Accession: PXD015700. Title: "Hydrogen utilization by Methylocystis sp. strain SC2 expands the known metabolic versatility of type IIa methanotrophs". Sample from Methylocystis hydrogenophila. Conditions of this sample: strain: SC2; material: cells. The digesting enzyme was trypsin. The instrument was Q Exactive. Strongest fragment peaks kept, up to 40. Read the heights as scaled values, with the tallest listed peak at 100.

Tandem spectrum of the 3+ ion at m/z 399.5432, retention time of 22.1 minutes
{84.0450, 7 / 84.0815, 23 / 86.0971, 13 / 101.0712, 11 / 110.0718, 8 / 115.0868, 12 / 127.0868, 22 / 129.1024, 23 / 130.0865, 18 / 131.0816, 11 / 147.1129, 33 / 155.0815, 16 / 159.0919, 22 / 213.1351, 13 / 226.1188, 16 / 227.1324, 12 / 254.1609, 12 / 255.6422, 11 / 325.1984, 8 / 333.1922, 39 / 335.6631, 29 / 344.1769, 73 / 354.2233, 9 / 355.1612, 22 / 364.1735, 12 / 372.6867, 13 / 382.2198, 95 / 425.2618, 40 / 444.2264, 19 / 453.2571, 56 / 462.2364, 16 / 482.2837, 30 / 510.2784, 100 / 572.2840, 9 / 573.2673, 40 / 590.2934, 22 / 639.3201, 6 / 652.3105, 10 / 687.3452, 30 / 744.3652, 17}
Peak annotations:
147.1129  y1 +K
333.1922  y2 +W
462.2364  y3 +E
590.2934  y4 +Q
687.3452  y5 +P
344.1769  y5^2+
744.3652  y6 +G
372.6867  y6^2+
254.1609  b2 +RP
325.1984  b3 +A
382.2198  b4 +G
453.2571  b5 +A
227.1324  b5^2+
510.2784  b6 +G
255.6422  b6^2+
129.1024  y1-H2O
130.0865  y1-NH3
444.2264  y3-H2O
572.2840  y4-H2O
573.2673  y4-NH3
335.6631  y5-NH3^2+
364.1735  y6-NH3^2+
354.2233  a4
425.2618  a5
482.2837  a6
127.0868  internal-GP-CO
155.0815  internal-GP
226.1188  internal-PQ
355.1612  internal-PQE
84.0450  imm E-H2O
84.0815  imm K-NH3
101.0712  imm Q
159.0919  imm W
Possible identities: {"RPAGAGPQEWK": "99%"}
Calculated monoisotopic mass: 1195.6098 Da
Precursor mass error: -1.7 ppm
Matched intensity: 92%
Bond coverage: 9 of 10
Observed mass: 1195.608 Da
Residues the ladder does not order: R1-P2